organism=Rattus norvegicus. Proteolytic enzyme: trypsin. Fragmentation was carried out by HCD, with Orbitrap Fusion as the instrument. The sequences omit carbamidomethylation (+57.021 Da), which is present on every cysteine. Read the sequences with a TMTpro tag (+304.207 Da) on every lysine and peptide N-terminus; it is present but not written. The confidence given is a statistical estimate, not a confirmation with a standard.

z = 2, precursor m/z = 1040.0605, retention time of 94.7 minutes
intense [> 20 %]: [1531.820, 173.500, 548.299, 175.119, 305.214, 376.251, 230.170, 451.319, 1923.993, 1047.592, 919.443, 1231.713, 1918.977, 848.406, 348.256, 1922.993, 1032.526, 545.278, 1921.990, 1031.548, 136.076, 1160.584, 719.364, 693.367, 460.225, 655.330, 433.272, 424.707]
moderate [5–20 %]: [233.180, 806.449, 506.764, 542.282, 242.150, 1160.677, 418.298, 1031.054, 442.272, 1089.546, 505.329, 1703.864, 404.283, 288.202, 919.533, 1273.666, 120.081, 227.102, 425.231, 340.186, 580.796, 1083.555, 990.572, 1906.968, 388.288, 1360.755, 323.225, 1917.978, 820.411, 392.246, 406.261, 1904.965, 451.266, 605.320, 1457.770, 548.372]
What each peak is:
- y1, 175.119
- y2, 288.202
- y3, 451.266
- y5, 693.367
- y6, 806.449
- y7, 919.533
- y8, 990.572
- y9, 1047.592
- y10, 1160.677
- y11, 1231.713
- y12, 1360.755
- y14, 1531.820
- y16, 1703.864
- b1, 376.251
- b2, 433.272
- b3, 548.299
- b4, 605.320
- b5, 719.364
- b6, 848.406
- b7, 919.443
- b8, 1032.526
- b9, 1089.546
- b10, 1160.584
- b11, 1273.666
- y13-17, 1457.770
- a1, 348.256
- a6, 820.411
- prec-18^2, 1031.054
- prec-17^2, 1031.548
- internal-IQ, 242.150
- Y immonium, 136.076
- intact tag, 305.214
Proposed sequence: AGDGNEAIGALIQNYIR (confident, 99%)
Modifications: only the fixed ones | Calculated monoisotopic mass: 2078.1081 Da | Bond coverage: 15 of 16 | From protein: Kinesin-like protein KIF21B (Kif21b, F1M5N7) | Protein positions: 468-484 | Neutral mass: 2078.106 Da | Stretches of unproven order: Q13-N14